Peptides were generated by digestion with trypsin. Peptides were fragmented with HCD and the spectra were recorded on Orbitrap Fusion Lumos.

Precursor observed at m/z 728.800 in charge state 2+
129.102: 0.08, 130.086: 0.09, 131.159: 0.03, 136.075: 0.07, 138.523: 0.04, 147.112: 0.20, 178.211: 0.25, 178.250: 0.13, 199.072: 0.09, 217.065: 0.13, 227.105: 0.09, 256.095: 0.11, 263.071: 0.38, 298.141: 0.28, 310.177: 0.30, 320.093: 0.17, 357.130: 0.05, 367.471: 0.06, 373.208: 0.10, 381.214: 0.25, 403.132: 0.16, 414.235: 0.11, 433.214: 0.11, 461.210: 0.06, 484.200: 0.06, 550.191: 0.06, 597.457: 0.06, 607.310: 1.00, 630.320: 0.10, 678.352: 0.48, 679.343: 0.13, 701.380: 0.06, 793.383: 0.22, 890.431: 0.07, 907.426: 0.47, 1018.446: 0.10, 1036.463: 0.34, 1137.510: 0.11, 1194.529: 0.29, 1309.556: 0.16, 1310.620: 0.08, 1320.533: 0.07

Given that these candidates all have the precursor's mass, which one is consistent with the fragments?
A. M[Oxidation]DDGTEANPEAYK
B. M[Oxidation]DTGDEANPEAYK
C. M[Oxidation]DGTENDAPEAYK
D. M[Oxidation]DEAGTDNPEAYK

Answer: C
Tally of matched b and y ions: 7 for A, 8 for B, 14 for C and 7 for D.

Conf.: 99%
Annotation:
607.31: y(5)
678.35: y(6)
907.43: y(8)
263.07: b(2)
1036.46: y(9)
310.18: y(2)
1194.53: y(11)
298.14: internal-APE
381.21: y(3)
793.38: y(7)
147.11: y(1)
320.09: b(3)
403.13: b(4)-H2O
1309.56: y(12)
1137.51: y(10)
256.10: b(3)-CH4SO
1018.45: y(9)-H2O
199.07: b(2)-CH4SO
227.11: internal-PE
130.09: y(1)-NH3
129.10: y(1)-H2O
136.08: immonium Y
550.19: b(5)